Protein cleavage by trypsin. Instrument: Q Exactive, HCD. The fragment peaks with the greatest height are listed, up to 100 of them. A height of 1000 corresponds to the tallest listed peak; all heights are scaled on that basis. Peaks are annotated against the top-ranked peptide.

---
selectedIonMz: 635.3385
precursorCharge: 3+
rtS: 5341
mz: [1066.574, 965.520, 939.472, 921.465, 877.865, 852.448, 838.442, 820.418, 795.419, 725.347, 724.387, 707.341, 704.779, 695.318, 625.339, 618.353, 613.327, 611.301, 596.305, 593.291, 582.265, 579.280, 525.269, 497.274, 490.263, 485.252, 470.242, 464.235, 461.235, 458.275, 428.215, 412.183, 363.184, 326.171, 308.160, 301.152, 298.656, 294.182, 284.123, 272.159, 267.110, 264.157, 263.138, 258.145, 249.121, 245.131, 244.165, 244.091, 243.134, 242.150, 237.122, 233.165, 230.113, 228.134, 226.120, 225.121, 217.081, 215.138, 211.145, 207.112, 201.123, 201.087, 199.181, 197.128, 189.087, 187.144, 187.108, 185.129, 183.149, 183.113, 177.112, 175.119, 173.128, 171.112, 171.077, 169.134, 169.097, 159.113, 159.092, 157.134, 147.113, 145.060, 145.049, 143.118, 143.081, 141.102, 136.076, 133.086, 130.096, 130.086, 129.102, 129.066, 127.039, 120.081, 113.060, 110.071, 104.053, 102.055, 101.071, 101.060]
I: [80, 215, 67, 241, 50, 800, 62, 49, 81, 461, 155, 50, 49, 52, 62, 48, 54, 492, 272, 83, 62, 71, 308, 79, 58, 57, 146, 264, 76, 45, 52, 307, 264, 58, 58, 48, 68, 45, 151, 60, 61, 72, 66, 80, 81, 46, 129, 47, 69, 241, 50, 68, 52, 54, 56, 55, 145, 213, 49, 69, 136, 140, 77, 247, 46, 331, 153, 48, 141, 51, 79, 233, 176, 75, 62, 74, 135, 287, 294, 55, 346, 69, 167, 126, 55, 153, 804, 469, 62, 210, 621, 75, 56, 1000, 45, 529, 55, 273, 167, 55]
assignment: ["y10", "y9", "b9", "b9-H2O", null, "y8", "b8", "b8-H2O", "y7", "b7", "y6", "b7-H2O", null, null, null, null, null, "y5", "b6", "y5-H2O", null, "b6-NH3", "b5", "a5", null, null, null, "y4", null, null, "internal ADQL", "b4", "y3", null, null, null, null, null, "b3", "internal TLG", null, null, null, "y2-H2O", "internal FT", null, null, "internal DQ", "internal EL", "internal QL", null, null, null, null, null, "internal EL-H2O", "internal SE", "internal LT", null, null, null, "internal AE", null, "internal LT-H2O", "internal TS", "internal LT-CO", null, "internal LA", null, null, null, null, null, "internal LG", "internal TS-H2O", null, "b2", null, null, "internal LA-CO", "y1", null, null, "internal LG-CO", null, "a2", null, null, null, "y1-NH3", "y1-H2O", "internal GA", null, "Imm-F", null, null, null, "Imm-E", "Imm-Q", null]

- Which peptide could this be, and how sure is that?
  PADQLAELTLGAIFTSEK (confidence 99%)

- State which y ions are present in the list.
  y1, y3, y4, y5, y6, y7, y8, y9 and y10.

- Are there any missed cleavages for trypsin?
  No missed sites.